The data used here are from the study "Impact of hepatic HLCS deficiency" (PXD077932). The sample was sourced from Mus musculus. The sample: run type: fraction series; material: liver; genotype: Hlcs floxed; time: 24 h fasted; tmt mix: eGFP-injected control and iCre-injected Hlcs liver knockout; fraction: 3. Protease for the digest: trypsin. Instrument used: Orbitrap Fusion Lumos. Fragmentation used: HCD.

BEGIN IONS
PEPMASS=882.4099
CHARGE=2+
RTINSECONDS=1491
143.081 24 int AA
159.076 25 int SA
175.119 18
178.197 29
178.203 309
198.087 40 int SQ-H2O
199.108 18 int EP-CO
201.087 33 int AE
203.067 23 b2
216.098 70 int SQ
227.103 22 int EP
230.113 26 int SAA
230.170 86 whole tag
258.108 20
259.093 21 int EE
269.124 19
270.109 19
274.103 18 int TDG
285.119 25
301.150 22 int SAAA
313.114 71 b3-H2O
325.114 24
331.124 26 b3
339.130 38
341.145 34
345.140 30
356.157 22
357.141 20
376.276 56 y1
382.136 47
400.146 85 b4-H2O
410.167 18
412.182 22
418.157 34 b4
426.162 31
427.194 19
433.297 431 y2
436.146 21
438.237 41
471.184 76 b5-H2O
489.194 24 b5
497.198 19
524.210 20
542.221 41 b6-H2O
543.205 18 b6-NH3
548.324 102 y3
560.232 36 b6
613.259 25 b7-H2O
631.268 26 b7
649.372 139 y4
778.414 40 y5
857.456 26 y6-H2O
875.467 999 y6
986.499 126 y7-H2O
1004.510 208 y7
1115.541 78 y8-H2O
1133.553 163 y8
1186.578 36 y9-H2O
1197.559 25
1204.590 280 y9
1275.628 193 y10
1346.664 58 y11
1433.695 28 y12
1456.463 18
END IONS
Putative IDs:
1) DSQSAAAEEPETDGK(+229.16) (firm)
Formula: C68[13C]4H115N18[15N]O32; Theoretical neutral mass: 1762.8060 Da; Explained intensity: 81%; Taxon: Mus musculus; Precursor neutral mass: 1762.805 Da